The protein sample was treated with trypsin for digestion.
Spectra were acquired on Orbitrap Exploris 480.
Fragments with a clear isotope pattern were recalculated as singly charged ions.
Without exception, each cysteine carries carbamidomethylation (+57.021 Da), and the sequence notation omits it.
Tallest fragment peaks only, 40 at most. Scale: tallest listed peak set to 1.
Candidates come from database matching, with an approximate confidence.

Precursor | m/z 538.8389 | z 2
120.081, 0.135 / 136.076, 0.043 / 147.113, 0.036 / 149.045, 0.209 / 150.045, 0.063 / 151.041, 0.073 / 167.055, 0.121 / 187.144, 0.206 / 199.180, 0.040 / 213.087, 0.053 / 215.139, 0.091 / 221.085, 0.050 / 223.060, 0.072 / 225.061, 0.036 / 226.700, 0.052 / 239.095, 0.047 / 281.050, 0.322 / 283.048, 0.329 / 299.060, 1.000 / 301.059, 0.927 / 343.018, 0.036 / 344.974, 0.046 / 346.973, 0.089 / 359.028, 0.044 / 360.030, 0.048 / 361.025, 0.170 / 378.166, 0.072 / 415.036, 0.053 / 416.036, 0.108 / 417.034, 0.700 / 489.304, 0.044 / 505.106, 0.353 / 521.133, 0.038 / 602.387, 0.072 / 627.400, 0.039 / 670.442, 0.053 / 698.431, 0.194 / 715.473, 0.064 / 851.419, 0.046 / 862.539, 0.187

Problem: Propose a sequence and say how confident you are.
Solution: TIFLKDVLK (98%)

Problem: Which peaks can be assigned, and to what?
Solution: 147.113: y1 | 602.387: y5 | 715.473: y6 | 862.539: y7 | 215.139: b2 | 187.144: a2 | 120.081: imm(F)

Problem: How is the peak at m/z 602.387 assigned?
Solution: m/z 602.387: y5, the last 5 residues (KDVLK), charge 1+.